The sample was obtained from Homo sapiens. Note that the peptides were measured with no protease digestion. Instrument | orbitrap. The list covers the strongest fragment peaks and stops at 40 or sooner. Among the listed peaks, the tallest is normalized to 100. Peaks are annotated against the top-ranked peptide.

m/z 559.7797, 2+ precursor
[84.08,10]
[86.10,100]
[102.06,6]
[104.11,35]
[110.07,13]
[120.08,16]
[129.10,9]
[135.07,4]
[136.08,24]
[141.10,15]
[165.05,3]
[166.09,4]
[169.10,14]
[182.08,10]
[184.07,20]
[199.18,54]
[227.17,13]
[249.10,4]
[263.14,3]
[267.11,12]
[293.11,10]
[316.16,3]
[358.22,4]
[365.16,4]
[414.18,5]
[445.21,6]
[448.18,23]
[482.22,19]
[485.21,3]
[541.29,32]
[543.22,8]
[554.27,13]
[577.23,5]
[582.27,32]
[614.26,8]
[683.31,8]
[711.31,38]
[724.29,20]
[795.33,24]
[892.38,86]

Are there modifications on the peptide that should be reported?
The answer is no.

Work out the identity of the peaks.
y1 (182.08) | y3 (448.18) | y4 (577.23) | y5 (724.29) | y6 (795.33) | y7 (892.38) | b2 (227.17) | y2-H2O (293.11) | a2 (199.18) | internal PA-CO (141.10) | internal PA (169.10) | internal EH-H2O (249.10) | internal EH (267.11) | internal PAF (316.16) | internal FEH (414.18) | internal PAFE (445.21) | internal AFEH (485.21) | internal FEHE (543.22) | internal PAFEH (582.27) | internal PAFEHE (711.31) | immonium L/I (86.10) | immonium E (102.06) | immonium H (110.07) | immonium F (120.08) | immonium Y (136.08)

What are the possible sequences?
ILPAFEHEY, almost certain

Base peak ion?
m/z 86.10 corresponds to immonium L/I, i.e. the immonium ion of leucine or isoleucine.